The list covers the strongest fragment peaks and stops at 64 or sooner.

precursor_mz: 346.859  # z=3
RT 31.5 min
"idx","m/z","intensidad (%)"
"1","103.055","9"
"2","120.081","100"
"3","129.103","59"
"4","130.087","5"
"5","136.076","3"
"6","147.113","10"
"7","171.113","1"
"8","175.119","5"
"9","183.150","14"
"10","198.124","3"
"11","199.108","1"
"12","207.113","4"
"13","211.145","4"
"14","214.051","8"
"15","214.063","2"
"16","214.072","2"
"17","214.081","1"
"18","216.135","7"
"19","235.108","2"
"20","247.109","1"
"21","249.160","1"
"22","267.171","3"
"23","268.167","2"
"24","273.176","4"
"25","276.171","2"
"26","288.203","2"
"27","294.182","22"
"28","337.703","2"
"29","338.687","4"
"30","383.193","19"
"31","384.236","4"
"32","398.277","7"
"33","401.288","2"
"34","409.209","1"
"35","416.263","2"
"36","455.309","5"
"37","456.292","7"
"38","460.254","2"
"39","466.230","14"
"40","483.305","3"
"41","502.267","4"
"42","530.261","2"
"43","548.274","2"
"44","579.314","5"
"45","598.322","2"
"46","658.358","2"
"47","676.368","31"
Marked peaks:
147.113: y1 +K
294.182: y2 +F
409.209: y3 +D
466.230: y4 +G
579.314: y5 +I
676.368: y6 +P
338.687: y6++
235.108: b2 +FS
460.254: b4 +KP
129.103: y1-H2O
130.087: y1-NH3
276.171: y2-H2O
658.358: y6-H2O
207.113: a2
171.113: int. IG
183.150: int. PI-CO
198.124: int. SK-H2O
211.145: int. PI
216.135: int. SK
268.167: int. PIG
383.193: int. PIGD
530.261: int. PIGDF
120.081: Imm-F
Peptide call: FSKPIGDFK
Conf.: confident, 99%
Theoretical neutral mass: 1037.5546 Da; Measured neutral mass: 1037.555 Da; Stretches of unproven order: F1-S2

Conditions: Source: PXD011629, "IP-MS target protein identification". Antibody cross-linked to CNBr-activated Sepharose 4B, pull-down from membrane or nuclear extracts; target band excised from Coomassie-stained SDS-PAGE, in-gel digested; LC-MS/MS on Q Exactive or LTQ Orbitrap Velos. The sample: material: SDS-PAGE gel band of immunoprecipitate; treatment: immunoprecipitation with monoclonal antibody; extract: antibody pull-down, in-gel digest. The digest was prepared with trypsin. Dissociation method: HCD.